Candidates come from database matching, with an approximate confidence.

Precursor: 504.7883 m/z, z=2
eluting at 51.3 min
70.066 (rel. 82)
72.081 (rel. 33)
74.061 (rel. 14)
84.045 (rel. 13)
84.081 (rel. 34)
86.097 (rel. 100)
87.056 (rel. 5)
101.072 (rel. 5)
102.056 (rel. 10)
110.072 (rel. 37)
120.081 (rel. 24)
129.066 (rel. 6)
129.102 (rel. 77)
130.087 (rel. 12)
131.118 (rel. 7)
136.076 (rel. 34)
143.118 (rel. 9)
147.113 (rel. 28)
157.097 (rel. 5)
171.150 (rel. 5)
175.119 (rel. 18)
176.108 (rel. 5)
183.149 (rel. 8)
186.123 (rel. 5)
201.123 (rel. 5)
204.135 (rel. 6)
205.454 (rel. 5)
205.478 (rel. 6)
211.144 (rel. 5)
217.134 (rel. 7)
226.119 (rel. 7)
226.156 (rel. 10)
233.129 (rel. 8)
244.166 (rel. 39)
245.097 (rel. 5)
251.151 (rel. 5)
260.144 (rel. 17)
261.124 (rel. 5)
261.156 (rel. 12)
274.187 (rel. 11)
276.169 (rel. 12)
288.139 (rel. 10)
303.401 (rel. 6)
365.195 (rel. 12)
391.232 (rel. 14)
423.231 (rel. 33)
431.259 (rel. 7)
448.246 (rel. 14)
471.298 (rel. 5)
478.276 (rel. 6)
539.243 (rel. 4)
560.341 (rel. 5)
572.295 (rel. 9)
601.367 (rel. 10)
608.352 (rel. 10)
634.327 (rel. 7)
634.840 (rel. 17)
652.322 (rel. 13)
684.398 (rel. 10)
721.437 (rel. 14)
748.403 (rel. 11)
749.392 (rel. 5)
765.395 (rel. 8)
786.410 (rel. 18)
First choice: LC(pam)LHNLPK, probability 0.90
Error: +3.4 ppm | Intensity explained: 54% | Cleavages seen: 7 of 7 | Protein match: RNA-binding protein 28 (RBM28, Q9NW13) | Order taken from the database: none
Annotation: 147.113 is y1, 244.166 is y2, 471.298 is y4, 608.352 is y5, 721.437 is y6, 448.246 is y7 2+, 288.139 is b2, 652.322 is b5, 129.102 is y1-H2O, 130.087 is y1-NH3, 226.156 is y2-H2O, 260.144 is a2, 365.195 is int(LHN), 478.276 is int(LHNL), 539.243 is int(C(pam)LHN), 70.066 is immonium P, 84.081 is immonium K-NH3, 86.097 is immonium L/I, 87.056 is immonium N, 110.072 is immonium H

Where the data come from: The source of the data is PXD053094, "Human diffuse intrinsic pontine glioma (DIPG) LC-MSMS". Derived from Homo sapiens. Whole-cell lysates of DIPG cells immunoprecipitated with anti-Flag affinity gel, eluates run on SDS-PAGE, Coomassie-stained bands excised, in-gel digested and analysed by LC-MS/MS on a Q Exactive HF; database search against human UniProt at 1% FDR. Conditions of this sample: material: anti-Flag immunoprecipitate from whole-cell lysate; extract: Flag affinity pull-down, SDS-PAGE gel bands. Digested with trypsin. Mass spectrometer: Q Exactive HF. Fragmentation method: HCD.